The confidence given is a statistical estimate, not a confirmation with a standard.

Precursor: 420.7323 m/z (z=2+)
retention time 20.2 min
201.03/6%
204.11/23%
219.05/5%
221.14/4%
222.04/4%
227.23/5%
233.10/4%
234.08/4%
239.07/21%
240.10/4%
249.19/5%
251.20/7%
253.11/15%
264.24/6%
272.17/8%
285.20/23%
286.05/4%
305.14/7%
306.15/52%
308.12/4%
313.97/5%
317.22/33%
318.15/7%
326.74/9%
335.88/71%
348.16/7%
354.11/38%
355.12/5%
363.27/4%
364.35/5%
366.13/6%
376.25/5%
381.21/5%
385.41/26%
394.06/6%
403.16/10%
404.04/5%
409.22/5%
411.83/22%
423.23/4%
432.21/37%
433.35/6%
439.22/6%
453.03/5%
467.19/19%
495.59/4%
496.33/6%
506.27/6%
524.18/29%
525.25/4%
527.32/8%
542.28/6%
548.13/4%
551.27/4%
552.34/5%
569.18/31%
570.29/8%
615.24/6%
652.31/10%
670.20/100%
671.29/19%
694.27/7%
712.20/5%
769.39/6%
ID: AVTHDLGK
Estimated probability: 0.99
PTMs: none; Theoretical neutral mass: 839.4501 Da; Matched intensity: 59%; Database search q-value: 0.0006; Protein match: Putative ABC transporter substrate-binding lipoprotein YhfQ (yhfQ, C0SP94); Species: Bacillus subtilis; Termini: one end was not made by the enzyme
Peak identities: 670.20 is y6, 335.88 is y6 2+, 432.21 is y4, 317.22 is y3, 569.18 is y5, 524.18 is b5, 385.41 is y7 2+, 204.11 is y2, 285.20 is y5 2+, 411.83 is prec-H2O 2+, 671.29 is y6 isotope, 652.31 is y6-H2O, 326.74 is y6-H2O 2+, 272.17 is b3, 570.29 is y5 isotope, 694.27 is b7, 506.27 is b5-H2O, 769.39 is y7, 433.35 is y4 isotope, 409.22 is b4, 381.21 is a4, 525.25 is b5 isotope, 551.27 is y5-H2O

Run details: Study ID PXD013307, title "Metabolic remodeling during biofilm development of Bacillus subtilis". This one is from Bacillus subtilis subsp. subtilis NCIB 3610 = ATCC 6051 = DSM 10. Protein digestion was performed with trypsin. Ions fragmented via HCD. Fragment masses are of low resolution, good to about 0.5 m/z.